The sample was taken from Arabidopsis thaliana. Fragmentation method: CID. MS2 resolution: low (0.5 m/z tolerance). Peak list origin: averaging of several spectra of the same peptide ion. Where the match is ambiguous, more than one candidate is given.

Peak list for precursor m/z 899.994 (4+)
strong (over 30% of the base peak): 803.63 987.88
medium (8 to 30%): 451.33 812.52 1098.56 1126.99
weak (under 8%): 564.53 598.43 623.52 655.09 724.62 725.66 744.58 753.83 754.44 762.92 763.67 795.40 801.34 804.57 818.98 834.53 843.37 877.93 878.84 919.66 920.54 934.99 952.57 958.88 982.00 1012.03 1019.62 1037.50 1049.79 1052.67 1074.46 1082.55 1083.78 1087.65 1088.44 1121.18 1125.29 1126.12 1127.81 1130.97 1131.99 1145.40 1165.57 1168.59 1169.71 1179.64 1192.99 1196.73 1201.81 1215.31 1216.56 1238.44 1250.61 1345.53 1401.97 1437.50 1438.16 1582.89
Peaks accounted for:
y1: 451.33
y2: 564.53
y3: 724.62
y3 isotope: 725.66
y4: 795.40
b12-H2O++: 803.63
b12++: 812.52
y14++: 987.88
b7: 1082.55
y16++: 1087.65
y17++: 1145.40
y7: 1168.59
y7 isotope: 1169.71
y18++: 1201.81
b19++: 1215.31
b21++: 1345.53
b22++: 1401.97
b23++: 1437.50
Likeliest peptide: (itraq8)-LADSLDYIIDTVPVFHPLDPYLAC(cam)LK(itraq8) - 99%
Modifications: an iTRAQ 8-plex tag on the N-terminus, carbamidomethylation on C24 and an iTRAQ 8-plex tag on K26 | Chemical formula: C154[13C]14H262N36[15N]2O46S | Monoisotopic mass: 3595.9462 Da | Organism: Arabidopsis thaliana